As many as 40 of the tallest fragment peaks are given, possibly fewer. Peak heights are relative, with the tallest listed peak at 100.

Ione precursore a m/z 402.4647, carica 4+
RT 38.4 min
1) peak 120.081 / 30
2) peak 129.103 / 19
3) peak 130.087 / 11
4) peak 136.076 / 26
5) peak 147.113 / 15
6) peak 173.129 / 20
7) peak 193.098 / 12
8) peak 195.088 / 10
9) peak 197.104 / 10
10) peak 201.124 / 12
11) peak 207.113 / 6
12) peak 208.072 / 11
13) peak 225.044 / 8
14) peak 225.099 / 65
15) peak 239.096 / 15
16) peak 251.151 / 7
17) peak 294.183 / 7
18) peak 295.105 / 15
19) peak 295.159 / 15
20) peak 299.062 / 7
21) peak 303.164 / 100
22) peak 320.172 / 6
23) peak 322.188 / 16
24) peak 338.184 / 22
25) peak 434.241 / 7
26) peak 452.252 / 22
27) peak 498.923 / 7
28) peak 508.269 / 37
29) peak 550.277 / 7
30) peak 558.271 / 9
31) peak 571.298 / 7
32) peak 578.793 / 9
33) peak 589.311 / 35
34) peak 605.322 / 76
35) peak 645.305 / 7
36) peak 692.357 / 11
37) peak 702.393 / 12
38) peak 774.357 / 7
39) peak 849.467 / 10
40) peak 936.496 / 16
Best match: ISHLGYSFIHGTFK
Certainty: 0.99
Could also be: none close
PTMs: none
Calculated monoisotopic mass: 1605.8304 Da
Error: -0.4 ppm
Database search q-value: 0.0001
Protein match: UPF0312 protein PSPTO_5071 (PSPTO_5071, Q87V70)
Order not fixed by the main ion series: I1-S2, G11-T12
Labelled peaks:
- 147.113: y1+
- 294.183: y2+
- 452.252: y4+
- 589.311: y5+
- 295.159: y5++
- 702.393: y6+
- 849.467: y7+
- 936.496: y8+
- 550.277: y9++
- 578.793: y10++
- 201.124: b2+
- 338.184: b3+
- 129.103: y1-H2O+
- 130.087: y1-NH3+
- 434.241: y4-H2O+
- 571.298: y5-H2O+
- 320.172: b3-H2O+
- 173.129: a2+
- 195.088: internal HG
- 197.104: internal SH-CO
- 225.099: internal SH
- 251.151: internal HL
- 120.081: F immonium
- 136.076: Y immonium

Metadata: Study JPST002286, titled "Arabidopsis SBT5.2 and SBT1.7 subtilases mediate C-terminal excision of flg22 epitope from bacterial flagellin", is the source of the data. The enzyme used for digestion was trypsin. Acquired on Q Exactive with HCD.